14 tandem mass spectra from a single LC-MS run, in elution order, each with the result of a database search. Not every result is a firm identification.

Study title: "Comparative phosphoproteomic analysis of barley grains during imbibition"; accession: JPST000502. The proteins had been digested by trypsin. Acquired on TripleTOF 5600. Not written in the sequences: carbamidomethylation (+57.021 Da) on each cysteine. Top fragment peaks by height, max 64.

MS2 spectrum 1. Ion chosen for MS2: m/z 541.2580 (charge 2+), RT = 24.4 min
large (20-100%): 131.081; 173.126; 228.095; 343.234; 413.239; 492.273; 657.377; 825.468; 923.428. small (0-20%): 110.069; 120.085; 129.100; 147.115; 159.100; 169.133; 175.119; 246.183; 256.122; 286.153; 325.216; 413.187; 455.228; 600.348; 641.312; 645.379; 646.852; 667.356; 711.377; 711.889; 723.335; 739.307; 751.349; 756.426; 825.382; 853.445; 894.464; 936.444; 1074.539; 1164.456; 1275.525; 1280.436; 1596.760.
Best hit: SAS(ph)VGAWPVK 95%
Bonds covered: 7 of 9
Measured neutral mass: 1080.501 Da
Residues the ladder does not order: S1-A2, A6-W7
Peak labels: 131.081 -> a2 | 147.115 -> y1 | 228.095 -> b3-H3PO4 | 246.183 -> y2 | 343.234 -> y3 | 413.239 -> y8-H3PO4(2+) | 455.228 -> b6-H3PO4 | 492.273 -> precursor-H3PO4(2+) | 600.348 -> y5 | 641.312 -> b7-H3PO4 | 657.377 -> y6 | 756.426 -> y7 | 825.468 -> y8-H3PO4 | 923.428 -> y8

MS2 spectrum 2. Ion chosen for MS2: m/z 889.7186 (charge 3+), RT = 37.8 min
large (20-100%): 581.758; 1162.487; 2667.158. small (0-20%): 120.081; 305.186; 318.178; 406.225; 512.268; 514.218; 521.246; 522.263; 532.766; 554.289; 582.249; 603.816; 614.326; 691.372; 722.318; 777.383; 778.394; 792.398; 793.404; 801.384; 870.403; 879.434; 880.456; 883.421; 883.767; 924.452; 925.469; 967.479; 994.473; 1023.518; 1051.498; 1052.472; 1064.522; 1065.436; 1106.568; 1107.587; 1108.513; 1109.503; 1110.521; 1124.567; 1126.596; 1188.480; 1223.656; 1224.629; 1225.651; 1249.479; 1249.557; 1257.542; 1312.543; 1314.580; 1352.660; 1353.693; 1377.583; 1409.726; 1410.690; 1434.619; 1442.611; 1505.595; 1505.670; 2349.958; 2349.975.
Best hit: LGFPQGNSM(ox)DWQGAPPS(ph)PSSHVM(ox)K 75% / LGFPQGNSM(ox)DWQGAPPSPSS(ph)HVM(ox)K 5% / LGFPQGNSM(ox)DWQGAPPSPS(ph)SHVM(ox)K 5%
The fragments leave the site open.
Measured neutral mass: 2666.134 Da
Peak labels (top candidate): 120.081 -> immonium F | 318.178 -> b3 | 532.766 -> y10-H3PO4(2+) | 581.758 -> y10(2+) | 801.384 -> b8 | 870.403 -> y8-H3PO4 | 967.479 -> y9-H3PO4 | 1064.522 -> y10-H3PO4 | 1065.436 -> y9 | 1162.487 -> y10 | 1377.583 -> b12 | 1434.619 -> b13 | 1505.670 -> b14 | 2349.958 -> y21
Another precursor seems to contribute: AVSREAYFVTVEGM(ox)GGDSTGLDTSAK, 3+, precursor 888.75. Ions: 406.225 -> y4 | 614.326 -> b6 | 777.383 -> b7 | 879.434 -> y9 | 924.452 -> b8 | 1023.518 -> b9 | 1108.513 -> y12 | 1124.567 -> b10

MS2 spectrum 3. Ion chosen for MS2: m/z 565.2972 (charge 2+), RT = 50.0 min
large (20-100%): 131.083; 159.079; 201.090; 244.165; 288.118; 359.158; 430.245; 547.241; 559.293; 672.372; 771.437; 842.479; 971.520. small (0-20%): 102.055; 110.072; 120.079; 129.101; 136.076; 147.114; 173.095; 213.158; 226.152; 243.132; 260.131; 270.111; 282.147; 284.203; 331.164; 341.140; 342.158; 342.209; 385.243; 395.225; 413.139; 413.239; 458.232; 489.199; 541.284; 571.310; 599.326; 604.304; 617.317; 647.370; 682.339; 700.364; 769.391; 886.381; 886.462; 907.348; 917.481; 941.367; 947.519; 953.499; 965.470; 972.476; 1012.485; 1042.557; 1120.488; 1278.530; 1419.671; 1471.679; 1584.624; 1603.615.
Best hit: SAEAVLEWPK 99%
Bonds covered: 9 of 9
Measured neutral mass: 1128.580 Da
Residues the ladder does not order: none
Peak labels: 102.055 -> immonium E | 129.101 -> y1-H2O | 131.083 -> a2 | 147.114 -> y1 | 159.079 -> b2 | 213.158 -> internal-VL | 244.165 -> y2 | 270.111 -> b3-H2O | 288.118 -> b3 | 331.164 -> a4 | 341.140 -> b4-H2O | 359.158 -> b4 | 413.239 -> internal-EAVL | 430.245 -> y3 | 458.232 -> b5 | 541.284 -> y4-H2O | 559.293 -> y4 | 571.310 -> b6 | 672.372 -> y5 | 682.339 -> b7-H2O | 700.364 -> b7 | 771.437 -> y6 | 842.479 -> y7 | 953.499 -> y8-H2O | 965.470 -> b9-H2O | 971.520 -> y8 | 1042.557 -> y9

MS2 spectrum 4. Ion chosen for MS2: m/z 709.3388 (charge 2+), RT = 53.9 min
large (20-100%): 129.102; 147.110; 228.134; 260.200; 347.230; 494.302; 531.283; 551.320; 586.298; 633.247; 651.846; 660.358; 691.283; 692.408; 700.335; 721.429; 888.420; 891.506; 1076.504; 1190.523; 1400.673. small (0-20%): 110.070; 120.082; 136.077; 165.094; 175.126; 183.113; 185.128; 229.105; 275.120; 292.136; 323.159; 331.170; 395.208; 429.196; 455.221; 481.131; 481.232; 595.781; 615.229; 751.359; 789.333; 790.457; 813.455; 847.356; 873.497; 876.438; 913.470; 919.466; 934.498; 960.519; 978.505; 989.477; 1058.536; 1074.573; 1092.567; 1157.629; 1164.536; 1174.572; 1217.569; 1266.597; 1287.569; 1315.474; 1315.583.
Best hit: LNNSTS(ph)GIGFSLK 98%
Bonds covered: 10 of 12
Measured neutral mass: 1416.663 Da
Residues the ladder does not order: L1-N2, G7-I8
Peak labels: 120.082 -> immonium F | 129.102 -> y1-H2O | 147.110 -> y1 | 228.134 -> b2 | 260.200 -> y2 | 347.230 -> y3 | 494.302 -> y4 | 551.320 -> y5 | 595.781 -> y11(2+) | 660.358 -> precursor-H3PO4(2+) | 700.335 -> precursor-H2O(2+) | 721.429 -> y7 | 790.457 -> y8-H3PO4 | 888.420 -> y8 | 891.506 -> y9-H3PO4 | 989.477 -> y9 | 1076.504 -> y10 | 1092.567 -> y11-H3PO4 | 1190.523 -> y11 | 1287.569 -> y12-NH3

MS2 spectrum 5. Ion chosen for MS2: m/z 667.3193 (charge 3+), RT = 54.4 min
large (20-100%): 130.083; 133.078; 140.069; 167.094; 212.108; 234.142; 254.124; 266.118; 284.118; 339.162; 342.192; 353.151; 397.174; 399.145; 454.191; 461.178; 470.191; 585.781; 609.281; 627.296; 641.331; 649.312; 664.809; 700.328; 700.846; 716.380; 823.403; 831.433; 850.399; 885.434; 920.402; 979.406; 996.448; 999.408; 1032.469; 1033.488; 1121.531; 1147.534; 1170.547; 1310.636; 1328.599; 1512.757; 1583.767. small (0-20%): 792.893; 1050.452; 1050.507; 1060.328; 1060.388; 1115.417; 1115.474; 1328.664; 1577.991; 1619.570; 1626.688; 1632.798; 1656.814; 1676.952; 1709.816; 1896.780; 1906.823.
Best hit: ETADAIASAHTTFYTWSK 90%
Bonds covered: 6 of 17
Measured neutral mass: 1998.936 Da
Residues the ladder does not order: E1-D4, A5-I6, S8-A9, T11-W16, S17-K18
Peak labels: 130.083 -> y1-NH3 | 234.142 -> y2 | 284.118 -> b3-H2O | 399.145 -> b4-H2O | 585.781 -> y9(2+) | 664.809 -> y11(2+) | 700.328 -> y12(2+) | 1033.488 -> y8 | 1170.547 -> y9 | 1583.767 -> y14

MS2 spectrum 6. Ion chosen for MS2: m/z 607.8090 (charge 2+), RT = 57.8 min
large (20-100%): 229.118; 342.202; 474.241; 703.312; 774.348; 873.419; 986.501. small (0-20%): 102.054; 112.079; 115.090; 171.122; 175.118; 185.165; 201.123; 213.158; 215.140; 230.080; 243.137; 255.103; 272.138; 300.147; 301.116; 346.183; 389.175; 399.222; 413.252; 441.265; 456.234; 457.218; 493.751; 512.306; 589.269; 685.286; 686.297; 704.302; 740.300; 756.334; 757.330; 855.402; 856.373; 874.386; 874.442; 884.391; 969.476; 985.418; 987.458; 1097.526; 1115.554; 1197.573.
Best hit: VEIVANDQGNR 99%
Bonds covered: 9 of 10
Measured neutral mass: 1213.603 Da
Residues the ladder does not order: G9-N10
Peak labels: 102.054 -> immonium E | 175.118 -> y1 | 185.165 -> internal-IV-CO | 201.123 -> a2 | 213.158 -> internal-IV | 229.118 -> b2 | 272.138 -> y2-NH3 | 301.116 -> internal-AND | 342.202 -> b3 | 346.183 -> y3 | 441.265 -> b4 | 456.234 -> y4-H2O | 457.218 -> y4-NH3 | 474.241 -> y4 | 493.751 -> y9(2+) | 512.306 -> b5 | 589.269 -> y5 | 703.312 -> y6 | 756.334 -> y7-H2O | 757.330 -> y7-NH3 | 774.348 -> y7 | 855.402 -> y8-H2O | 873.419 -> y8 | 969.476 -> y9-NH3 | 986.501 -> y9 | 1097.526 -> y10-H2O | 1115.554 -> y10

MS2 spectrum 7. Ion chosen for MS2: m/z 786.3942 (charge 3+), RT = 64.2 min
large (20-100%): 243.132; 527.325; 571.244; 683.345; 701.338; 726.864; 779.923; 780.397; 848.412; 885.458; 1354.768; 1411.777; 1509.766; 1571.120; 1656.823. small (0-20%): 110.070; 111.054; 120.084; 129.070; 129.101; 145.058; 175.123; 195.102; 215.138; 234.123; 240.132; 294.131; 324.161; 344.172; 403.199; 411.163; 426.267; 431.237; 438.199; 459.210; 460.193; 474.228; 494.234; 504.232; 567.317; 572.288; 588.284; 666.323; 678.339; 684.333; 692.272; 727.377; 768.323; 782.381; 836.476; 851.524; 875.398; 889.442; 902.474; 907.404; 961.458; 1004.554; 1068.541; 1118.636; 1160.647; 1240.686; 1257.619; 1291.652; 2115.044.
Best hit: ELSGSNIFGPPPET(ph)PARPLAAR 90%
Bonds covered: 9 of 21
Measured neutral mass: 2356.161 Da
Residues the ladder does not order: E1-L2, S3-S5, P11-T14, P15-R17, P18-R22
Peak labels: 215.138 -> a2 | 243.132 -> b2 | 426.267 -> y8(2+) | 474.228 -> b5 | 527.325 -> y5 | 571.244 -> b6-NH3 | 572.288 -> y10-H2O(2+) | 678.339 -> y12(2+) | 683.345 -> b7-H2O | 684.333 -> b7-NH3 | 701.338 -> b7 | 726.864 -> y13(2+) | 779.923 -> y15-H3PO4(2+) | 780.397 -> precursor-H2O(3+) | 836.476 -> y16-H3PO4(2+) | 848.412 -> b8 | 851.524 -> y8 | 885.458 -> y16(2+) | 907.404 -> b17-NH3(2+) | 1160.647 -> y11-H3PO4 | 1354.768 -> y13-H3PO4 | 1411.777 -> y14-H3PO4 | 1509.766 -> y14 | 1656.823 -> y15 | 2115.044 -> y20

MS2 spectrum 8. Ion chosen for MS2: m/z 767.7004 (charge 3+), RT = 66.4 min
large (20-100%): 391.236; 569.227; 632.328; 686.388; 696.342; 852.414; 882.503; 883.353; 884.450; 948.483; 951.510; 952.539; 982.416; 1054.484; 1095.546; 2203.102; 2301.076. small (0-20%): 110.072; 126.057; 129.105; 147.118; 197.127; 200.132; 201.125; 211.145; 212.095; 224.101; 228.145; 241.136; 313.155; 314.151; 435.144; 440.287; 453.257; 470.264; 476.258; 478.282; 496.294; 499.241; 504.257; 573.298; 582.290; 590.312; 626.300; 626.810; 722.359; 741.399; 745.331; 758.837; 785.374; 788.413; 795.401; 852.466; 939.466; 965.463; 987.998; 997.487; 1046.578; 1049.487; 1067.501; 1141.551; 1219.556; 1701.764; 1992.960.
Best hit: LPPPPPSPVS(ph)PTDSGVAM(ox)SPFK 95%
Bonds covered: 11 of 21
Measured neutral mass: 2300.079 Da
Residues the ladder does not order: L1-P2, P3-S7, P8-V9, P11-T12, M18-S19, P20-K22
Peak labels: 211.145 -> b2 | 313.155 -> y5(2+) | 391.236 -> y3 | 686.388 -> b7 | 696.342 -> y6 | 795.401 -> y7 | 852.414 -> y8 | 882.503 -> b9 | 939.466 -> y9 | 1049.487 -> b10 | 1054.484 -> y10 | 1992.960 -> y20-H3PO4 | 2301.076 -> precursor

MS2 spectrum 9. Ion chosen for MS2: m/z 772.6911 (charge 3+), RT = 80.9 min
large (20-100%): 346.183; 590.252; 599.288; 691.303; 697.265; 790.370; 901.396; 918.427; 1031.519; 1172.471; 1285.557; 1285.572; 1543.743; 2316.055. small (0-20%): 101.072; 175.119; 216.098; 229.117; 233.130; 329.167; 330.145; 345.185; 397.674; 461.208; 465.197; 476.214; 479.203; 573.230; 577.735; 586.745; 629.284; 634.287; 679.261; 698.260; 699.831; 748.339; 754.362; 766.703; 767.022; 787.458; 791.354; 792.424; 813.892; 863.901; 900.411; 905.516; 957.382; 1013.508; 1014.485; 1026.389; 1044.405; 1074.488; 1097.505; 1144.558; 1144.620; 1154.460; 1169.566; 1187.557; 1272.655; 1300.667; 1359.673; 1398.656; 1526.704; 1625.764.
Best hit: RTSS(ph)ANPYSQILQVTEDGNR 80% / RTS(ph)SANPYSQILQVTEDGNR 10% / RT(ph)SSANPYSQILQVTEDGNR 5%
The fragments leave the site open.
Measured neutral mass: 2315.051 Da
Peak labels (top candidate): 101.072 -> immonium Q | 175.119 -> y1 | 216.098 -> internal-SQ | 345.185 -> b3 | 346.183 -> y3 | 461.208 -> y4 | 476.214 -> internal-PYSQ | 479.203 -> b8(2+) | 573.230 -> y5-NH3 | 577.735 -> b10-H2O(2+) | 586.745 -> b10(2+) | 590.252 -> y5 | 599.288 -> b6-H3PO4 | 634.287 -> b11-H2O(2+) | 679.261 -> b6-H2O | 691.303 -> y6 | 697.265 -> b6 | 699.831 -> b12(2+) | 766.703 -> precursor-H2O(3+) | 767.022 -> precursor-NH3(3+) | 790.370 -> y7 | 863.901 -> b15(2+) | 900.411 -> y8-H2O | 901.396 -> y8-NH3 | 918.427 -> y8 | 957.382 -> b8 | 1013.508 -> y9-H2O | 1014.485 -> y9-NH3 | 1026.389 -> b9-H2O | 1031.519 -> y9 | 1044.405 -> b9 | 1074.488 -> b10-H3PO4 | 1154.460 -> b10-H2O | 1172.471 -> b10 | 1187.557 -> b11-H3PO4 | 1272.655 -> y11 | 1285.557 -> b11 | 1300.667 -> b12-H3PO4 | 1359.673 -> y12 | 1398.656 -> b12 | 1526.704 -> b13 | 1625.764 -> b14 | 2316.055 -> precursor

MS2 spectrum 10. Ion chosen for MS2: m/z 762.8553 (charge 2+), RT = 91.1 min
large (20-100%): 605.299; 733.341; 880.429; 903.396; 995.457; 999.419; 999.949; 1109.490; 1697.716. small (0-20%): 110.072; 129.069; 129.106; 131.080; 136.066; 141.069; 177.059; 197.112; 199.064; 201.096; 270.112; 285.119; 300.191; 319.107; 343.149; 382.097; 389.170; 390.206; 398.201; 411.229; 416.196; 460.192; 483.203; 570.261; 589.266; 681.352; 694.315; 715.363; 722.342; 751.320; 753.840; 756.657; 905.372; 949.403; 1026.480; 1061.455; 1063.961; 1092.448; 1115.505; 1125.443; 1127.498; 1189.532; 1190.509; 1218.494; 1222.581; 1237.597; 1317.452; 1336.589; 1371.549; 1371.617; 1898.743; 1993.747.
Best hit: GGSTINDFQSQSGAR 90%
Bonds covered: 6 of 14
Measured neutral mass: 1523.696 Da
Residues the ladder does not order: G1-T4, F8-Q9, S10-Q11, S12-R15
Peak labels: 285.119 -> b4-H2O | 390.206 -> y4 | 398.201 -> b5-H2O | 605.299 -> y6 | 753.840 -> precursor-H2O(2+) | 880.429 -> y8 | 903.396 -> b9-NH3 | 995.457 -> y9 | 1109.490 -> y10 | 1222.581 -> y11

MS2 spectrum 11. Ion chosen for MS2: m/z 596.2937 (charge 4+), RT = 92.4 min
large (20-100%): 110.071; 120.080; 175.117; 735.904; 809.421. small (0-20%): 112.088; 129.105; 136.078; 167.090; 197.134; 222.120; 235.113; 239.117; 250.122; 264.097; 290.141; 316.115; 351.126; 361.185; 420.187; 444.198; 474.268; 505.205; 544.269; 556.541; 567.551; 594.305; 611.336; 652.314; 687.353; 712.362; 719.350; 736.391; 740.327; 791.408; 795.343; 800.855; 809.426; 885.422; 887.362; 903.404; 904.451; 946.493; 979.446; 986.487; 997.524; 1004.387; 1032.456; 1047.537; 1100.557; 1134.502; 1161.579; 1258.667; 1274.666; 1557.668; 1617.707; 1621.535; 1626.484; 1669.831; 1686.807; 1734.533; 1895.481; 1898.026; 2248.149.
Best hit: ESTS(ph)PTTKPVLNTHPTHLADR 65% / ES(ph)TSPTTKPVLNTHPTHLADR 15% / EST(ph)SPTTKPVLNTHPTHLADR 10%
The fragments leave the site open.
Measured neutral mass: 2381.146 Da
Peak labels (top candidate): 110.071 -> immonium H | 112.088 -> immonium R-NH3 | 175.117 -> y1 | 290.141 -> y2 | 361.185 -> y3 | 474.268 -> y4 | 594.305 -> y5-NH3 | 611.336 -> y5 | 712.362 -> y6 | 735.904 -> y13(2+) | 791.408 -> y7-H2O | 809.426 -> y7 | 946.493 -> y8 | 1047.537 -> y9 | 1161.579 -> y10 | 1274.666 -> y11 | 1898.026 -> y17

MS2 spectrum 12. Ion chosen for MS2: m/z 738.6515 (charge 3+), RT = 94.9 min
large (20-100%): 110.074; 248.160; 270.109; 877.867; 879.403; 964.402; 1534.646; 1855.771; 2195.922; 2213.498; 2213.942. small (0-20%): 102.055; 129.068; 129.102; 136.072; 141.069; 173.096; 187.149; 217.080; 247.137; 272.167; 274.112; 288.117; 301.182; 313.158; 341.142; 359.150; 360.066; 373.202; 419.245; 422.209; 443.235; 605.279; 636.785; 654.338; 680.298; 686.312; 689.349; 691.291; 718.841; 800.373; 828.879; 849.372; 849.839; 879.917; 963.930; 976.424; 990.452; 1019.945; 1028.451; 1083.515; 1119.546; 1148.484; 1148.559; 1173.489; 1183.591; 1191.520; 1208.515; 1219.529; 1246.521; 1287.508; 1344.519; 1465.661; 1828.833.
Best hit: ASEATGYTQDRAS(ph)DAAQYTK 70% / ASEATGYT(ph)QDRASDAAQYTK 20% / other 10%
The fragments leave the site open.
Measured neutral mass: 2212.933 Da
Peak labels (top candidate): 102.055 -> immonium E | 129.102 -> y1-H2O | 248.160 -> y2 | 270.109 -> b3-H2O | 288.117 -> b3 | 341.142 -> b4-H2O | 359.150 -> b4 | 680.298 -> b7 | 718.841 -> y13-H3PO4(2+) | 800.373 -> y14-H3PO4(2+) | 828.879 -> y15-H3PO4(2+) | 849.372 -> y14(2+) | 877.867 -> y15(2+) | 879.403 -> y16-H3PO4(2+) | 963.930 -> y17(2+) | 1028.451 -> y18(2+) | 1173.489 -> y10-NH3 | 1534.646 -> y13 | 1828.833 -> y17-H3PO4 | 1855.771 -> y16

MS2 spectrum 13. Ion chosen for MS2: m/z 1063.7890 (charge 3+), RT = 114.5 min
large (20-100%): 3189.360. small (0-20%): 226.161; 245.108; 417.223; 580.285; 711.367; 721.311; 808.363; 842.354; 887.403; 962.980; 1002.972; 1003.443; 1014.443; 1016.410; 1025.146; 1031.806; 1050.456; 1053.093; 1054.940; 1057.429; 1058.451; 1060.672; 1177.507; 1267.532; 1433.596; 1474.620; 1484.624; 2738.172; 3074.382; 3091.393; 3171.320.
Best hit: KPQVEES(ph)YGSGYGSRPQGGEEYGSAGYGGR 20% / KPQVEESY(ph)GSGYGSRPQGGEEYGSAGYGGR 10% / KPQVEESYGS(ph)GYGSRPQGGEEYGSAGYGGR 10% / KPQVEESYGSGYGS(ph)RPQGGEEYGSAGYGGR 10% / other 50%
The fragments leave the site open.
Measured neutral mass: 3188.345 Da
Peak labels (top candidate): 580.285 -> y6 | 711.367 -> b6 | 887.403 -> y9 | 1014.443 -> b19-NH3(2+) | 1484.624 -> y15 | 2738.172 -> b26 | 3189.360 -> precursor

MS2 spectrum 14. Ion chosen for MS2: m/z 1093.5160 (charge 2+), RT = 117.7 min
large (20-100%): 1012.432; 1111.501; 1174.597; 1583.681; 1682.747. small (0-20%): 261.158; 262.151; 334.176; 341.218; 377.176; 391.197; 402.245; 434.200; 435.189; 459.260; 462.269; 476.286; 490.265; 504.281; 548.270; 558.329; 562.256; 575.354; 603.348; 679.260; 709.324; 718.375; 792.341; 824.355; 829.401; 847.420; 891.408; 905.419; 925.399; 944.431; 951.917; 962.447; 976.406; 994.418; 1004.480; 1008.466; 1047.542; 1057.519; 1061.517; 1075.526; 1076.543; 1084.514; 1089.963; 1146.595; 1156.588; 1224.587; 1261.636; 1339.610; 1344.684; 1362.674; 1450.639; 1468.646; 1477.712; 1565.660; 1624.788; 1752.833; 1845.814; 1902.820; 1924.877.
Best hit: GILGYVDEDLVSTDFQGDSR 99%
Bonds covered: 17 of 19
Measured neutral mass: 2185.017 Da
Residues the ladder does not order: G1-I2, S19-R20
Peak labels: 262.151 -> y2 | 334.176 -> internal-LGY | 341.218 -> b4 | 377.176 -> y3 | 434.200 -> y4 | 435.189 -> internal-GYVD | 476.286 -> a5 | 504.281 -> b5 | 562.256 -> y5 | 575.354 -> a6 | 603.348 -> b6 | 709.324 -> y6 | 718.375 -> b7 | 792.341 -> y14(2+) | 824.355 -> y7 | 829.401 -> b8-H2O | 847.420 -> b8 | 925.399 -> y8 | 944.431 -> b9-H2O | 951.917 -> y17(2+) | 962.447 -> b9 | 994.418 -> y9-H2O | 1008.466 -> y18(2+) | 1012.432 -> y9 | 1057.519 -> b10-H2O | 1075.526 -> b10 | 1084.514 -> precursor-H2O(2+) | 1111.501 -> y10 | 1146.595 -> a11 | 1156.588 -> b11-H2O | 1174.597 -> b11 | 1224.587 -> y11 | 1261.636 -> b12 | 1339.610 -> y12 | 1344.684 -> b13-H2O | 1362.674 -> b13 | 1450.639 -> y13-H2O | 1468.646 -> y13 | 1477.712 -> b14 | 1565.660 -> y14-H2O | 1583.681 -> y14 | 1624.788 -> b15 | 1682.747 -> y15 | 1752.833 -> b16 | 1845.814 -> y16 | 1902.820 -> y17 | 1924.877 -> b18